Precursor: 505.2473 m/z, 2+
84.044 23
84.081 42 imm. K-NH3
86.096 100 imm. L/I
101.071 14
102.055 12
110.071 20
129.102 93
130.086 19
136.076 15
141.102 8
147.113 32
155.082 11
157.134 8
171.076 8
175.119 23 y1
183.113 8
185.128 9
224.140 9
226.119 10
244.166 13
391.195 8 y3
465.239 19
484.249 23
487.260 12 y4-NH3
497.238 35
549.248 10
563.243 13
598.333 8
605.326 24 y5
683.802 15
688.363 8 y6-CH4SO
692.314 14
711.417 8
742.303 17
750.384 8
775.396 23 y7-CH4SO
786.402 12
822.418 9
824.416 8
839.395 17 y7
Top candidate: [Acetyl]-KSM[Oxidation]TITDR
Match confidence: good, 90%
Mods: acetylation on the N-terminus and oxidation on M3 | Chemical formula: C40H72N12O16S | Precursor mass error: -10.8 ppm | Intensity explained: 34% | Backbone bonds with an ion: 4 of 7 | Precursor neutral mass: 1008.480 Da | Order not shown by the fragments: S2-M3, T4-I5, T6-D7

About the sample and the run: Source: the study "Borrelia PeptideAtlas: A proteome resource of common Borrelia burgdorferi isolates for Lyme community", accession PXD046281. Species sampled: Borreliella burgdorferi. Recorded for this sample: run type: fraction series; strain: B31-5A4; extract: total proteome, high pH reversed-phase fractionation; fraction: fraction 9.